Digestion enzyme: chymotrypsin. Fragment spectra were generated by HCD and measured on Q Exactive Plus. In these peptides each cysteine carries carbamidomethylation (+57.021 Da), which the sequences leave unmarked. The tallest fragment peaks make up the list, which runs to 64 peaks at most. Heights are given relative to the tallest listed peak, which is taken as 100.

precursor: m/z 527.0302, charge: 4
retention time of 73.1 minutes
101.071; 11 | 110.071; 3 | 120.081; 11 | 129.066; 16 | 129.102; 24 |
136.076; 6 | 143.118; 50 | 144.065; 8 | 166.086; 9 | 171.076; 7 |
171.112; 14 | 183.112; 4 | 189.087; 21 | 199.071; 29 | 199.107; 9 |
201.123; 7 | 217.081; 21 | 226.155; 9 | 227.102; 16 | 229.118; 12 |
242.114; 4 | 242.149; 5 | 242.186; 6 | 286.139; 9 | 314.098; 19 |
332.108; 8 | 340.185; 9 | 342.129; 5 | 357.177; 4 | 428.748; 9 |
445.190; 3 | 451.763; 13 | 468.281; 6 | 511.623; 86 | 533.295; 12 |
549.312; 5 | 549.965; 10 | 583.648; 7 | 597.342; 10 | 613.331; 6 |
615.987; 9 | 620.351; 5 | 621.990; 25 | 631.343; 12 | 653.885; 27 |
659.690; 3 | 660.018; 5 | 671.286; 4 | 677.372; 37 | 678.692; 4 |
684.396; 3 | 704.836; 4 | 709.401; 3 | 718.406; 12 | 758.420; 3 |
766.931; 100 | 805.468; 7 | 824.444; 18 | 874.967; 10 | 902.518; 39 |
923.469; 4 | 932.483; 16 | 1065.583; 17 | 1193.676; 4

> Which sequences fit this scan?
AGIDTDPELKYPKGAGRVAF
Match confidence: 0.99

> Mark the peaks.
166.086 is y1+; 549.312 is y5+; 620.351 is y6+; 677.372 is y7+; 805.468 is y8+; 902.518 is y9+; 451.763 is y9++; 1065.583 is y10+; 533.295 is y10++; 1193.676 is y11+; 597.342 is y11++; 653.885 is y12++; 718.406 is y13++; 766.931 is y14++; 511.623 is y14+++; 824.444 is y15++; 549.965 is y15+++; 874.967 is y16++; 583.648 is y16+++; 932.483 is y17++; 621.990 is y17+++; 659.690 is y18+++; 678.692 is y19+++; 129.066 is b2+; 242.149 is b3+; 357.177 is b4+; 709.401 is y13-H2O++; 758.420 is y14-NH3++; 923.469 is y17-H2O++; 101.071 is a2+; 143.118 is internal-GI-CO; 171.112 is internal-GI; 189.087 is internal-DT-CO; 199.071 is internal-DT-H2O; 199.107 is internal-PE-CO; 201.123 is internal-ID-CO; 217.081 is internal-DT; 226.155 is internal-PK; 227.102 is internal-PE; 229.118 is internal-ID; 242.186 is internal-LK; 286.139 is internal-GID; 314.098 is internal-DTD-H2O; 332.108 is internal-DTD; 340.185 is internal-PEL; 342.129 is internal-DPE; 445.190 is internal-IDTD; 468.281 is internal-PELK; 631.343 is internal-PELKY; 120.081 is Imm-F; 136.076 is Imm-Y

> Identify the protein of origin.
Cytoplasmic polyadenylation element-binding protein 2 (CPEB2, Q7Z5Q1), residues 470 to 489 (not unique: other genes encoding it, 2).

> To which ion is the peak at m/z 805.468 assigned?
The peak at m/z 805.468 is the ion y8+, which here means the last 8 residues (KGAGRVAF), charge 1+.